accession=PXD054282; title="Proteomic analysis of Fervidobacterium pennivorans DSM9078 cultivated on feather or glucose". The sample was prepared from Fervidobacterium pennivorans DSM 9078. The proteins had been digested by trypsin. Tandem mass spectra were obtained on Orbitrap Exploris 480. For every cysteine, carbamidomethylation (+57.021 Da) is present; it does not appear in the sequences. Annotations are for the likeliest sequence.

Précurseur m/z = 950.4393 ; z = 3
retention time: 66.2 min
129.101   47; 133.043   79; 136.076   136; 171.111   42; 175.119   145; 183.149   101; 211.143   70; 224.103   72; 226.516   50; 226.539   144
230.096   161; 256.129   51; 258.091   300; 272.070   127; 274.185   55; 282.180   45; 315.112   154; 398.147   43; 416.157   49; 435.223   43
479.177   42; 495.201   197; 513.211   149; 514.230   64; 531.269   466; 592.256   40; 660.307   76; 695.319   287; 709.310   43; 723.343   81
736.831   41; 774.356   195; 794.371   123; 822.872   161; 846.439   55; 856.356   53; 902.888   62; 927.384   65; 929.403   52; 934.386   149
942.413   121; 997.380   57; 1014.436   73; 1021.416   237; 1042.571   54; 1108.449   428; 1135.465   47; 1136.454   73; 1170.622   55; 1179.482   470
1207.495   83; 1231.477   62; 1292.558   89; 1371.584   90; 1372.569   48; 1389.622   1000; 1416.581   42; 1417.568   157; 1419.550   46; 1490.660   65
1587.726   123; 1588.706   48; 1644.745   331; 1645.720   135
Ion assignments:
856.356 y7
927.384 y8 +A
1014.436 y9 +S
1231.477 y11 +GC
1417.568 y13 +GE
846.439 b7
1042.571 b9 +PV
1170.622 b10 +Q
129.101 y1-H2O
997.380 y9-NH3
133.043 imm(C(cam))
136.076 imm(Y)
Proposed peptide: KLFPVM(ox)NPVQYVGEGCSACNNTGYK (prob. 90%)
Modified residues: oxidation on M6
Theoretical neutral mass: 2848.2983 Da
Explained intensity: 11%
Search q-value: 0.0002
Source protein: Type II secretory pathway, ATPase PulE/Tfp pilus assembly pathway, ATPase PilB (Ferpe_0377, H9UAH4)
Stretches of unproven order: K1-N7, P8-V9, Y11-V12, G13-E14, G15-C16, C19-K25